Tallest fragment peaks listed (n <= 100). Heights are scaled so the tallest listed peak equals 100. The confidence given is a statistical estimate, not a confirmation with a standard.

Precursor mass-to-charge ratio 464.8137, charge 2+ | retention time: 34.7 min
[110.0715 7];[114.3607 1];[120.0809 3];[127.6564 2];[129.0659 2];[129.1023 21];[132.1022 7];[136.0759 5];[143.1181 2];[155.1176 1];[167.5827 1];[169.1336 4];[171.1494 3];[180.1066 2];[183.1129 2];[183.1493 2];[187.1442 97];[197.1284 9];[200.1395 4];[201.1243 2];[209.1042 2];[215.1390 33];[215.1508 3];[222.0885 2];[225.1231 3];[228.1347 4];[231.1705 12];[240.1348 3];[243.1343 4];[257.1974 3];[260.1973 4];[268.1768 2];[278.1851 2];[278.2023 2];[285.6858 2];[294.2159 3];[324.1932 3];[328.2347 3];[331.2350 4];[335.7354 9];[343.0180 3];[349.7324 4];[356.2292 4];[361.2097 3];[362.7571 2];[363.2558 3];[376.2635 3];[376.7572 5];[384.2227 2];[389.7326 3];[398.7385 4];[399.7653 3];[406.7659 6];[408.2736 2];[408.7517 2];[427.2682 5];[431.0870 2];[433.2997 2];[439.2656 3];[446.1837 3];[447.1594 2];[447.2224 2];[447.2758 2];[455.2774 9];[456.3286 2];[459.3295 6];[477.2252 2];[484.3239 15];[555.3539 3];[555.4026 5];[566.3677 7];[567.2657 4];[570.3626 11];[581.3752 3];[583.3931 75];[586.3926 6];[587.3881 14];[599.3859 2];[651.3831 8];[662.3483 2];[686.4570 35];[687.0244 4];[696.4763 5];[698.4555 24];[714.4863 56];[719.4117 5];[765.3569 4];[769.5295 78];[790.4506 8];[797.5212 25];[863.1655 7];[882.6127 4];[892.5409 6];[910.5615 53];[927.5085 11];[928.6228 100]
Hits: {"TIKKQVVL": "90%"}
Mods: none
Monoisotopic mass: 927.6117 Da
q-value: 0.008
From protein: Platelet glycoprotein 4 (CD36, P16671)
Measured neutral mass: 927.613 Da
Stretches of unproven order: T1-I2, K4-Q5
Ion assignments: 132.1022 y1 | 187.1442 a2 | 197.1284 b2-H2O | 215.1390 b2 | 231.1705 y2 | 349.7324 b6^2 | 356.2292 internal KQV | 484.3239 internal KKQV | 581.3752 b5-H2O | 586.3926 y5 | 599.3859 b5 | 698.4555 b6 | 714.4863 y6 | 769.5295 a7 | 797.5212 b7 | 928.6228 parent

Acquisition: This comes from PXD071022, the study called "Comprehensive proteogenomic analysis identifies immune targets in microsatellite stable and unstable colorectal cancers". Sample: Homo sapiens. Recorded for this sample: material: primary tumor tissue (colon); clinical group: colorectal signet ring cell carcinoma; extract: HLA class I peptides (W6/32 immunoprecipitation). Sample preparation did not include digestion with a protease. MS used: Orbitrap Ascend.